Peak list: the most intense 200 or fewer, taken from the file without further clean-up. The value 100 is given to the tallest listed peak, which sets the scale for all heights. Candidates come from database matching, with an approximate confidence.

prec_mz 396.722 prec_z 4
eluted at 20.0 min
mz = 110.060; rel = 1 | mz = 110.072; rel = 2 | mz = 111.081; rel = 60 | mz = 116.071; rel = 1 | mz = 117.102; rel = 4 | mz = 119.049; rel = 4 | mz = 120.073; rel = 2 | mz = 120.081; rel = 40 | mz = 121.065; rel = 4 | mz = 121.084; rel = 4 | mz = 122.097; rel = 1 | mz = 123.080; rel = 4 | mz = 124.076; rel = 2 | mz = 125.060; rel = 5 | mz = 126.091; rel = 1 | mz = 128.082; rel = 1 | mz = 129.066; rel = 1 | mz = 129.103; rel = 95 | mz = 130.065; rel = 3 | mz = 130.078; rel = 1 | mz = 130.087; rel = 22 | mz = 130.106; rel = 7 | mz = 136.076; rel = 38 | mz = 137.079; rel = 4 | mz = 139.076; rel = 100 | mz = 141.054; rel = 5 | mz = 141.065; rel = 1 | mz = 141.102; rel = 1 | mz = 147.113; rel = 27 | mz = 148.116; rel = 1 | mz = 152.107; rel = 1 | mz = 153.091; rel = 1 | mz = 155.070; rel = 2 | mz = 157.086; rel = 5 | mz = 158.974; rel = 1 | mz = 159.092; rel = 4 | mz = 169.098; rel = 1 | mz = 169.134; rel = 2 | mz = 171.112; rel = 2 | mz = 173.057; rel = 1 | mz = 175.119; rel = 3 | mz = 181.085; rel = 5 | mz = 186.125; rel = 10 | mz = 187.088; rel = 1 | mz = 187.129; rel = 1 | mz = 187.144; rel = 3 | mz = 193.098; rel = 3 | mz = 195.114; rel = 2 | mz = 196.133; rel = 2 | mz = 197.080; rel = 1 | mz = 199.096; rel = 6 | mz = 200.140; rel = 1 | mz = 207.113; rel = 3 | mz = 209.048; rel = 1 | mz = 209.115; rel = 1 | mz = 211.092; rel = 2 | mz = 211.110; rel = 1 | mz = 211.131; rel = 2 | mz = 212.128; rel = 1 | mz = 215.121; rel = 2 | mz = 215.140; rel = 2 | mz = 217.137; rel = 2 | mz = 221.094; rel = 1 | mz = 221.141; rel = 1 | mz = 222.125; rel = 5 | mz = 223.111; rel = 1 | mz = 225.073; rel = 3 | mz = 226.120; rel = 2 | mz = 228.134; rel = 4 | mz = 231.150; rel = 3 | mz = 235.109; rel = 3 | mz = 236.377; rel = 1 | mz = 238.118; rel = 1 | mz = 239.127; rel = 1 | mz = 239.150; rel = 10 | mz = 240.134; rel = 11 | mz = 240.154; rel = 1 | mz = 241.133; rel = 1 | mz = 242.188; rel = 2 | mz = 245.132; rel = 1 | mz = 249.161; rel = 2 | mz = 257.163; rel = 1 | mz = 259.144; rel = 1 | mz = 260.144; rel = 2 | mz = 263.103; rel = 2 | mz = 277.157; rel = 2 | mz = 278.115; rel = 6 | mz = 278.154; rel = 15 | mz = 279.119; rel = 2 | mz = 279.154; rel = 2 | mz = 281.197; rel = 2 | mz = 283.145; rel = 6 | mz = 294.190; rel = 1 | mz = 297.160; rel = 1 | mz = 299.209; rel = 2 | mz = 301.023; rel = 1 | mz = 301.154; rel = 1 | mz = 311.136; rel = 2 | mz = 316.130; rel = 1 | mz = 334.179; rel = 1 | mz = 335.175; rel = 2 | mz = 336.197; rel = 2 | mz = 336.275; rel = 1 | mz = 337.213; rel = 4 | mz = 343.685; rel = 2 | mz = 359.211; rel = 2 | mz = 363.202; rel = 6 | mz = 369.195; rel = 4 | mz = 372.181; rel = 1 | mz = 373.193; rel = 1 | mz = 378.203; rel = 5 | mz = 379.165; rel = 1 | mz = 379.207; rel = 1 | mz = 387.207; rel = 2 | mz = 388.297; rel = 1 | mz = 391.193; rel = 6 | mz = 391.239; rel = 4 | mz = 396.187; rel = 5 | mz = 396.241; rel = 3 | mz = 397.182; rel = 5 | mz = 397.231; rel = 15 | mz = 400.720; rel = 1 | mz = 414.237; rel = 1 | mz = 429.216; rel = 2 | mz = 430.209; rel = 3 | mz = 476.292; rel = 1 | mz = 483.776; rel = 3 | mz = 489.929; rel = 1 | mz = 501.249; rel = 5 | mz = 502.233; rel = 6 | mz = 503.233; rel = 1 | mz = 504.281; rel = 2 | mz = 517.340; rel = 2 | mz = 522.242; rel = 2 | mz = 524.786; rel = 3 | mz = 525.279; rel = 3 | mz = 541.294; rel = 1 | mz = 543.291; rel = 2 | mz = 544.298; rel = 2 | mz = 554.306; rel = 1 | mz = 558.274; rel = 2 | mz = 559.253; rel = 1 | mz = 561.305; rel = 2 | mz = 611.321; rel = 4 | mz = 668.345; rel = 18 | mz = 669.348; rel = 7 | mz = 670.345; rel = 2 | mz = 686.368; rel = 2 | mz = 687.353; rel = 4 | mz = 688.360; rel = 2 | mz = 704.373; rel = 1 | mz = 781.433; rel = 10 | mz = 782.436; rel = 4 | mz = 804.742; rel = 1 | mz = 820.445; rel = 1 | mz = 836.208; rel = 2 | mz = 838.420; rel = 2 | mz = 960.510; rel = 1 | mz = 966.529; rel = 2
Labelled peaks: imm F at 120.081; imm F isotope at 121.084; y1-H2O+ at 129.103; y1-NH3+ at 130.087; imm Y at 136.076; imm Y isotope at 137.079; y1+ at 147.113; y1+ isotope at 148.116; a2+ at 200.140; b2-NH3+ at 211.110; b2+ at 228.134; y2-H2O+ at 260.144; internal GGY at 278.115; y2+ at 278.154; internal GGY isotope at 279.119; y2+ isotope at 279.154; internal GKL at 299.209; b5-NH3++ at 301.154; internal GYL at 334.179; y3+ at 391.239; internal DGKL at 414.237; y9++ at 483.776; y10++ at 541.294; y4+ at 554.306; y5+ at 611.321; y6+ at 668.345; y6+ isotope at 669.348; y7+ at 781.433; y7+ isotope at 782.436
Leading candidate: VQKFDGKLGGYLMK
Confidence: confident
Modifications: none; Elemental formula: C73H118N18O19S; Calculated monoisotopic mass: 1582.8541 Da; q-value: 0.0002; Source protein: Putative NHL repeat protein (NITMOv2_1342, A0A0K2G9Z7); Protein positions: 752-765; Taxon: Nitrospira moscoviensis; Residues the ladder does not order: V1-Q2, K3-F4, G6-K7

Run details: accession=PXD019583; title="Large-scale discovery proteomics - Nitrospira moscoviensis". The sample was sourced from Nitrospira moscoviensis. Experimental condition: strain: M-1; genome: NZ_CP011801.1; material: cells; medium: NOB mineral salts medium with nitrite; setting: membrane bioreactor, steady state; extract: membrane protein fraction (DDM solubilised). Cleavage enzyme: trypsin. Instrument = Q Exactive.